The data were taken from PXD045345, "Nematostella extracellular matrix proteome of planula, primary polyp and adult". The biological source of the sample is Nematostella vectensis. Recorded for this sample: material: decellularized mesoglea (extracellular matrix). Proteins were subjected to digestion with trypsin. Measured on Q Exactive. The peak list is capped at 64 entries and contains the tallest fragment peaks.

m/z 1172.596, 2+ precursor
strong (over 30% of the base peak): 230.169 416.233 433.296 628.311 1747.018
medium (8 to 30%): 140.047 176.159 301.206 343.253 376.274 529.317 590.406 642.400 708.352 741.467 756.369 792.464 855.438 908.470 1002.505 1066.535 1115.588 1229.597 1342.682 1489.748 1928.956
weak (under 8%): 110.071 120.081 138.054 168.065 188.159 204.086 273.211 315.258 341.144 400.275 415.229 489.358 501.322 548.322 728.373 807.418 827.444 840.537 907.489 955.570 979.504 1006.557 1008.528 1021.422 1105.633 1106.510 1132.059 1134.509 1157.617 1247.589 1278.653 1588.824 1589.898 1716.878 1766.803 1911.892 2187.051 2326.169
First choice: (tmt)-ADPDQVFLYSATVC(cam)DGK(tmt) [confident]
Chemical formula: C98[13C]8H164N22[15N]2O33S
Theoretical neutral mass: 2343.1822 Da
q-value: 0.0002
Stretches of unproven order: P3-D4
What each peak is: b2 = 416.233, whole tag = 230.169, y2 = 433.296, b4 = 628.311, y1 = 376.274, b5 = 756.369, y8 = 1066.535, b7 = 1002.505, y4 = 708.352, y9 = 1229.597, y11 = 1489.748, b6 = 855.438, y15 = 1928.956, b8 = 1115.588, b1 = 301.206, y6 = 908.470, y10 = 1342.682, b9 = 1278.653, y7 = 979.504, y3 = 548.322, y5 = 807.418, y13 = 1716.878, a6 = 827.444, a1 = 273.211, PDQ internal = 341.144, b15 = 1911.892, y12 = 1588.824, a5 = 728.373, immonium F = 120.081